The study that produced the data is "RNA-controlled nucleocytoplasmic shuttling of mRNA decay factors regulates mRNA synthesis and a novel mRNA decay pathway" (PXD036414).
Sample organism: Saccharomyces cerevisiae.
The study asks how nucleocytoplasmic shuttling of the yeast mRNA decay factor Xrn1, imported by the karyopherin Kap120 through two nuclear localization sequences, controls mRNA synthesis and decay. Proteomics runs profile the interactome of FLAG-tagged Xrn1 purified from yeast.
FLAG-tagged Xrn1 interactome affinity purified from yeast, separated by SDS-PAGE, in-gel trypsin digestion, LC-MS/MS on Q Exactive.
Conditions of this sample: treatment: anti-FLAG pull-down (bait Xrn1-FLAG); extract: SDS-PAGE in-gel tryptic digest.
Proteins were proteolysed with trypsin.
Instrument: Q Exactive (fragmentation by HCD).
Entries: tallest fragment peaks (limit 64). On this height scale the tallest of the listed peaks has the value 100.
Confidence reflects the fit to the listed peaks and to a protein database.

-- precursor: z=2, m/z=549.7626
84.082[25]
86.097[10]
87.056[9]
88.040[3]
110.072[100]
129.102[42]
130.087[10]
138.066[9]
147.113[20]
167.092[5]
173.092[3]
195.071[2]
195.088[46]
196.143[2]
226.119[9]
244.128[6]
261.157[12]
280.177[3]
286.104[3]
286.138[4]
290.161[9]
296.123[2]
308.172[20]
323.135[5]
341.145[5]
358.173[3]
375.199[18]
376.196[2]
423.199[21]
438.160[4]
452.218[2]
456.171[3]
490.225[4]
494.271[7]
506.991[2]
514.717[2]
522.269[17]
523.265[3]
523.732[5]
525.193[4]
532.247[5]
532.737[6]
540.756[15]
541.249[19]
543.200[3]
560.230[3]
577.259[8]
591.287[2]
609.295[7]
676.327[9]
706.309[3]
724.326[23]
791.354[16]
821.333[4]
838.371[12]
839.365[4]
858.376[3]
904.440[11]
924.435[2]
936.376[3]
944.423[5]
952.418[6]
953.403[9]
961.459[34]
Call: HGIDVSDNNK
Confidence in the match: 99%
Could also be: -
Elemental formula: C44H71N15O18
Mass error: +0.5 ppm
Source protein: Endoplasmic reticulum chaperone BiP (KAR2, P16474)
Protein's organism: Saccharomyces cerevisiae
Precursor neutral mass: 1097.511 Da
Residues whose order the peaks leave open: none
Fragment assignments: 110.07 is imm. H | 195.09 is b(2) | 129.10 is y(1)-H2O | 961.46 is y(9) | 84.08 is imm. K-NH3 | 724.33 is b(7) | 423.20 is b(4) | 308.17 is b(3) | 147.11 is y(1) | 541.25 is precursor-NH3^2 | 375.20 is y(3) | 522.27 is b(5) | 791.35 is y(7) | 540.76 is precursor-H2O^2 | 261.16 is y(2) | 838.37 is b(8) | 904.44 is y(8) | 130.09 is y(1)-NH3 | 86.10 is imm. L/I | 676.33 is y(6) | 290.16 is b(3)-H2O | 87.06 is imm. N | 577.26 is y(5) | 609.30 is b(6) | 494.27 is a(5) | 952.42 is b(9) | 244.13 is y(2)-NH3 | 167.09 is a(2) | 286.14 is internal GID | 490.23 is y(4) | 88.04 is imm. D | 358.17 is y(3)-NH3 | 280.18 is a(3) | 560.23 is y(5)-NH3 | 591.29 is b(6)-H2O